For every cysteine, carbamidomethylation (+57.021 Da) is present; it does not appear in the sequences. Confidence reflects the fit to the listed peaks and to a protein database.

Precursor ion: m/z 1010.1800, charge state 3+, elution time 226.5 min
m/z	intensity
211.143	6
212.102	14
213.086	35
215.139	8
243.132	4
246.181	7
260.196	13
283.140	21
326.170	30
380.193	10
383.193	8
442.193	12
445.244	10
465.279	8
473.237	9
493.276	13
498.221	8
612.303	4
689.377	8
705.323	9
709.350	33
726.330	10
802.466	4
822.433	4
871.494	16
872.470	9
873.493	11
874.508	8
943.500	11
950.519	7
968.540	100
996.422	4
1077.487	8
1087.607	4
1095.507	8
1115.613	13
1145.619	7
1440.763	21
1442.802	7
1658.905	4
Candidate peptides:
1. TSSGGSFVASDVPNAPIPDLFPPGQITDLK as its M+1 isotope (confidence 50%)
2. TSSGGSFVASDVPN(deam)APIPDLFPPGQITDLK (confidence 5%)
Precursor neutral mass: 3027.518 Da (M+1 peak)
Peak annotations under the best match: 260.196 [y2], 871.494 [y8], 968.540 [y9], 1115.613 [y10], 1440.763 [y13], 996.422 [b11], 1095.507 [b12], 950.519 [y9-H2O], 705.323 [b8-H2O], 1077.487 [b12-H2O], 283.140 [int. PNA], 326.170 [int. IPD], 380.193 [int. PNAP], 473.237 [int. PDLF], 493.276 [int. PNAPI]

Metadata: Taxonomy: Homo sapiens. The sample: material: colon mucosa biopsy (sigmoid); clinical group: healthy control; method: nanoLC C18, Q Exactive Plus, positive DDA, label-free. The protease used was trypsin. The data were collected using HCD fragmentation.